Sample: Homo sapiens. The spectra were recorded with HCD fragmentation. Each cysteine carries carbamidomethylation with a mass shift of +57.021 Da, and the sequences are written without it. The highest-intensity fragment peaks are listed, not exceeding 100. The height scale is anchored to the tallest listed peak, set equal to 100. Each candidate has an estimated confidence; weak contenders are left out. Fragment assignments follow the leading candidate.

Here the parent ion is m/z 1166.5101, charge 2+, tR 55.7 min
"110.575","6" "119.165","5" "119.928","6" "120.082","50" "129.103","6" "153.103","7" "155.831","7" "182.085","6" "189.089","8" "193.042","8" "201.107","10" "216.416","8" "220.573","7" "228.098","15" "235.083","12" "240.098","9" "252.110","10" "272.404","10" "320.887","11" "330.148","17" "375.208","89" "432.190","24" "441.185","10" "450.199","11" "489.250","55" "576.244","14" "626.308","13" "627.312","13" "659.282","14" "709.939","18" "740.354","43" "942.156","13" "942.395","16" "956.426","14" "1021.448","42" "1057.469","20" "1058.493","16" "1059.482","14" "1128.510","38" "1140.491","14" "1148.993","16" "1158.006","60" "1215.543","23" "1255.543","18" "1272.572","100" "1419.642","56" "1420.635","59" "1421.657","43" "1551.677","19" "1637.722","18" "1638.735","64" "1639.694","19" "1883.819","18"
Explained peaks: y3 = 375.208, y4 = 489.250, y5 = 626.308, y6 = 740.354, y8 = 956.426, y9 = 1057.469, y10 = 1128.510, y11 = 1215.543, y12 = 1272.572, y13 = 1419.642, y15 = 1637.722, b5 = 450.199, y1-18 = 129.103, y12-17 = 1255.543, b5-18 = 432.190, b7-18 = 576.244, precursor-17^2 = 1158.006, internal TS = 189.089, internal NH = 252.110, immonium F = 120.082, y13 13C = 1420.635
Candidate peptides:
1. SGFGTSGTSMFGSATTDNHNPMK	0.99
Mods: none; Calculated monoisotopic mass: 2330.9896 Da; Matched intensity: 60%; Measured neutral mass: 2331.006 Da